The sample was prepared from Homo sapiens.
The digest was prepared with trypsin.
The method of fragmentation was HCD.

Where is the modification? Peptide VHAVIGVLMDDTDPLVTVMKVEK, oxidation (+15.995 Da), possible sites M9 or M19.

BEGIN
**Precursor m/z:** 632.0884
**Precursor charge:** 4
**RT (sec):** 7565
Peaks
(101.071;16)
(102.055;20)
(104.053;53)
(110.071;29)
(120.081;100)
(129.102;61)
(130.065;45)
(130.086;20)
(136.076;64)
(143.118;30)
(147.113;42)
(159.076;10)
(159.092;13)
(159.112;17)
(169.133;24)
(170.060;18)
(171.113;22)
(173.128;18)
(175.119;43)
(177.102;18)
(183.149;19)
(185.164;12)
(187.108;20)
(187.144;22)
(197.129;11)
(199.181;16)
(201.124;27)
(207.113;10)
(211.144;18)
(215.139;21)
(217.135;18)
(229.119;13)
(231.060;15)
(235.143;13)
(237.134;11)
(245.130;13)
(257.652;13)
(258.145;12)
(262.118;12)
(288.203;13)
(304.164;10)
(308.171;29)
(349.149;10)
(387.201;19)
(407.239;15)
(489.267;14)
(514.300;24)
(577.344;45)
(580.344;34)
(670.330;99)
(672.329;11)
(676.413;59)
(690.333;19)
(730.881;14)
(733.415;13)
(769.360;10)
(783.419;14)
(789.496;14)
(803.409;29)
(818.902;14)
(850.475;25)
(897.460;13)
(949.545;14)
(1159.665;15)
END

Site = M19; peptide = VHAVIGVLMDDTDPLVTVM[Oxidation]KVEK. Checked against y10++ at 580.344, y14++ at 803.409 and y7 at 850.475: M19 fits, no fit for M9.

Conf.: 0.99
Peaks accounted for: [(147.113, "y1"), (850.475, "y7"), (949.545, "y8"), (1159.665, "y10"), (580.344, "y10++"), (803.409, "y14++"), (237.134, "b2"), (308.171, "b3"), (407.239, "b4"), (577.344, "b6"), (676.413, "b7"), (789.496, "b8"), (129.102, "y1-H2O"), (130.086, "y1-NH3"), (258.145, "y2-H2O"), (102.055, "immonium E"), (104.053, "immonium M"), (110.071, "immonium H")]